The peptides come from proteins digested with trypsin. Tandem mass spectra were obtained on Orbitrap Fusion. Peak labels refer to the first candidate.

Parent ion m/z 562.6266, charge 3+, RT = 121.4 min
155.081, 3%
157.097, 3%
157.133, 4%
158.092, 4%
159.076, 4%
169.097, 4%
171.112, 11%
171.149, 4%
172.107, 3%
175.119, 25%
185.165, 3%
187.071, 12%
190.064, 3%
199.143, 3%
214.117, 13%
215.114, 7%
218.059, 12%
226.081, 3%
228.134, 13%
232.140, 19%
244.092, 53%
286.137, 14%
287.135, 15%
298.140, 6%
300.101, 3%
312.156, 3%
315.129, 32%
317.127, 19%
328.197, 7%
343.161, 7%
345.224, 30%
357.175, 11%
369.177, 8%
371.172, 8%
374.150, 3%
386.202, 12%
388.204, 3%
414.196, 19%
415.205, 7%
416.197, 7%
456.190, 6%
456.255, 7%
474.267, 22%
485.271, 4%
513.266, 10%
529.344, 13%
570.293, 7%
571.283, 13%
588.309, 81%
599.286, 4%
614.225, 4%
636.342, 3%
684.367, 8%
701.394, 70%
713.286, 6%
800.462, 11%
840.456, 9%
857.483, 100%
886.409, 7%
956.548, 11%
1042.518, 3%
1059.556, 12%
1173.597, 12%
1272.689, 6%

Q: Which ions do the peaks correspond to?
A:
- 175.119: y1 +R
- 232.140: y2 +G
- 345.224: y3 +L
- 474.267: y4 +E
- 588.309: y5 +N
- 701.394: y6 +L
- 800.462: y7 +V
- 857.483: y8 +G
- 956.548: y9 +V
- 1059.556: y10 +C
- 1173.597: y11 +N
- 244.092: b3 +GAD
- 315.129: b4 +A
- 414.196: b5 +V
- 513.266: b6 +V
- 886.409: b10
- 158.092: y1-NH3
- 215.114: y2-NH3
- 328.197: y3-NH3
- 456.255: y4-H2O
- 570.293: y5-H2O
- 571.283: y5-NH3
- 684.367: y6-NH3
- 840.456: y8-NH3
- 226.081: b3-H2O
- 713.286: b8-NH3
- 287.135: a4
- 386.202: a5
- 485.271: a6
- 157.097: int. VG
- 159.076: int. AD-CO
- 171.112: int. AV
- 171.149: int. VV-CO
- 187.071: int. AD
- 190.064: int. NC-CO
- 199.143: int. VV
- 214.117: int. VN
- 218.059: int. NC
- 228.134: int. LN
- 286.137: int. DAV
- 317.127: int. VNC
- 357.175: int. LNE
- 374.150: int. NCVG
- 416.197: int. VVNC

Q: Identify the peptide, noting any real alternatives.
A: {"GADAVVNCVGVLNELGR": "confident, 99%"}

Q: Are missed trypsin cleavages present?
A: None present.

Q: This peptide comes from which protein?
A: NADH ubiquinone oxidoreductase, putative (SPO3772, Q5LLZ2, Ruegeria pomeroyi), residues 70 to 86.

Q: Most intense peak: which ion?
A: At m/z 857.483 the ion is y8, which denotes the last 8 residues (GVLNELGR), charge 1+.

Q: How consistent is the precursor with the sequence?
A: The calculated m/z equals 562.6262; accordingly, the error equals +0.8 ppm.